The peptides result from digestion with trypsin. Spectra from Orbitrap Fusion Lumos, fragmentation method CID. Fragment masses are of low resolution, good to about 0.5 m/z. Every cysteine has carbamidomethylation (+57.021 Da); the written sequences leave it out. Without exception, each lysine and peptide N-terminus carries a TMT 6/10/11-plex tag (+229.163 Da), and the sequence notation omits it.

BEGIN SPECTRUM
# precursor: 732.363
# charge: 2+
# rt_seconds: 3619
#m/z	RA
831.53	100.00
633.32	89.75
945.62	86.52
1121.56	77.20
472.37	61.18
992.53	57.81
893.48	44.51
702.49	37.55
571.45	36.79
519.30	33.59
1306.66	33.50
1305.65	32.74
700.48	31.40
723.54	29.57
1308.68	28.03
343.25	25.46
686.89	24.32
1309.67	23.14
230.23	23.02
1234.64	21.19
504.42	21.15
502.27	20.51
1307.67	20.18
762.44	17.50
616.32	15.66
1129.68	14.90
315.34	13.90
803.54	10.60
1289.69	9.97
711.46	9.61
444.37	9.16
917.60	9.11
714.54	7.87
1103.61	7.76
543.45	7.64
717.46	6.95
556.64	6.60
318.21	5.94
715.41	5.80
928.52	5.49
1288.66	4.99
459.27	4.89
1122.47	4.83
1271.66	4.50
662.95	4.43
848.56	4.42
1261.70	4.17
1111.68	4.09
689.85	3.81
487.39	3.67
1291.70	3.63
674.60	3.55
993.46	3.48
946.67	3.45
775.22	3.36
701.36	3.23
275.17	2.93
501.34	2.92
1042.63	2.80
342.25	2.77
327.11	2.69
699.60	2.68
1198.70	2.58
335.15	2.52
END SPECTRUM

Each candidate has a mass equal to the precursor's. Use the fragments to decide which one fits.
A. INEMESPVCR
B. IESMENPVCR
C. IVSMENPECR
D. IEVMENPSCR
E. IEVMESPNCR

Best fit: D

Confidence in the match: confident
What each peak is:
315.34: a1
318.21: y2-NH3
335.15: y2
343.25: b1
444.37: a2
472.37: b2
501.34: y4-H2O
502.27: y4-NH3
519.30: y4
543.45: a3
571.45: b3
616.32: y5-NH3
633.32: y5
674.60: a4
702.49: b4
723.54: precursor-H2O++
762.44: y6
803.54: a5
831.53: b5
893.48: y7
917.60: a6
928.52: b6-NH3
945.62: b6
946.67: b6 13C
992.53: y8
993.46: y8 13C
1042.63: b7
1103.61: y9-H2O
1111.68: b8-H2O
1121.56: y9
1122.47: y9 13C
1129.68: b8
1261.70: a9
1271.66: b9-H2O
1289.69: b9